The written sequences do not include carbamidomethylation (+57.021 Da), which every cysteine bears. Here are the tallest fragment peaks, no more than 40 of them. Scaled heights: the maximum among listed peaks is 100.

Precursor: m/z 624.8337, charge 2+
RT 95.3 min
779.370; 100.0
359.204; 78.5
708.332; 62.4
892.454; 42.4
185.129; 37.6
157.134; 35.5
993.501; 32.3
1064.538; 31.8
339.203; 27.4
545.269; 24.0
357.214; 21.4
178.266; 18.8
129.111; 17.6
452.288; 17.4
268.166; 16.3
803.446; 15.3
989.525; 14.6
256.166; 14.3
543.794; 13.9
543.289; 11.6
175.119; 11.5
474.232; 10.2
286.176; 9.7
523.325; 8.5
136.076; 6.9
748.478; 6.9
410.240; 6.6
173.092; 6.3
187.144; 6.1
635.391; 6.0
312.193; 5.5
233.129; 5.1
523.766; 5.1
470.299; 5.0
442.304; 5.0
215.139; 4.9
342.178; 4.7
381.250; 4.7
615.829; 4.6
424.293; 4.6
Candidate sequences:
1. ALATLAYADPSR (high)
Formula: C55H89N15O18 | Monoisotopic mass: 1247.6510 Da | Mass error: +1.5 ppm | Explained intensity: 83% | Bond coverage: 9 of 11 | Protein: Probable membrane-bound lytic murein transglycosylase protein (RHE_CH03562, Q2K4B8)
Identified fragments: Y immonium 136.076, a2 157.134, internal AT 173.092, y1 175.119, b2 185.129, internal TL-28 187.144, internal TL 215.139, b3 256.166, internal LAT-18 268.166, internal LAT 286.176, b4-18 339.203, y3-17 342.178, b4 357.214, y3 359.204, a5 442.304, b5-18 452.288, b5 470.299, y4 474.232, b6-18 523.325, y10-18(2+) 523.766, y5 545.269, precursor-18(2+) 615.829, y6 708.332, y7 779.370, y8 892.454, y9 993.501, y10 1064.538

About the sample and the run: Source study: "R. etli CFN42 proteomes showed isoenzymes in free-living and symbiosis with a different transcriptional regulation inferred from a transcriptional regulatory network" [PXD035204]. Sample origin: Rhizobium etli CFN 42. Sample conditions: strain: CFN42; material: free-living cells; setting: free-living culture; time: 6 h growth; medium: minimal medium with ammonium chloride and succinate. Proteolysis: trypsin. Mass spectrometer LTQ, fragmentation HCD.